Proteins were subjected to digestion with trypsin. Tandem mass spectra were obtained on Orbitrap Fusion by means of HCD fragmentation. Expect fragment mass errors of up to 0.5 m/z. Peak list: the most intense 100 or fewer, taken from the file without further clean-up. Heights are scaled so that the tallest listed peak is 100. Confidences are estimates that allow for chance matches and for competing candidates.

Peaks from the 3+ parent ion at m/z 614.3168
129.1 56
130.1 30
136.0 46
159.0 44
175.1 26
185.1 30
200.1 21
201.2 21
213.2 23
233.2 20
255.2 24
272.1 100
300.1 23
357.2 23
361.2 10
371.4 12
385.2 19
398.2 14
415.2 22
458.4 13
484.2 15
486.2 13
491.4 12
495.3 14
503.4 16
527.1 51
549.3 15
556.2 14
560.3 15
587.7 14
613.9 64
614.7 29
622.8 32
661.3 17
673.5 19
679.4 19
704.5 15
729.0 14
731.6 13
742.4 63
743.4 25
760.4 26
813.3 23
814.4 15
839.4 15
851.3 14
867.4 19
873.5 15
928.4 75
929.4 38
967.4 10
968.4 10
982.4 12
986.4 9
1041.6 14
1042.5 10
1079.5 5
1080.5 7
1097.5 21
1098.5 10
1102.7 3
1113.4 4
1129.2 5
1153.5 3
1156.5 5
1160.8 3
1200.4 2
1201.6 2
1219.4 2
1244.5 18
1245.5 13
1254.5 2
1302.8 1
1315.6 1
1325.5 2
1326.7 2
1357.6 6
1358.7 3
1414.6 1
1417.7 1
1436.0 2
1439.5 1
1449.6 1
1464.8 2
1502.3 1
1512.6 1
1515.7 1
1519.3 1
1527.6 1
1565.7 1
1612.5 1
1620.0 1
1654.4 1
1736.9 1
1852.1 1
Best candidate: VGDIVIFN[Deamidated]DGYGVKSEK, 98%
Modifications: deamidation on N8
Theoretical neutral mass: 1839.9254 Da
Intensity explained: 31%
Neutral mass: 1839.929 Da
Fragment annotation:
129.1 a2+ or y1-H2O+
136.0 imm. Y
272.1 b3+
357.2 a4+
385.2 b4+
484.2 b5+
491.4 y4+
549.3 y10++
622.8 y11++
679.4 y12++
729.0 y13++
867.4 y8+
982.4 y9+
1079.5 y10-H2O+
1080.5 y10-NH3+
1097.5 y10+
1098.5 y10+ M+1
1244.5 y11+
1245.5 y11+ M+1
1357.6 y12+
1358.7 y12+ M+1
1565.7 b15+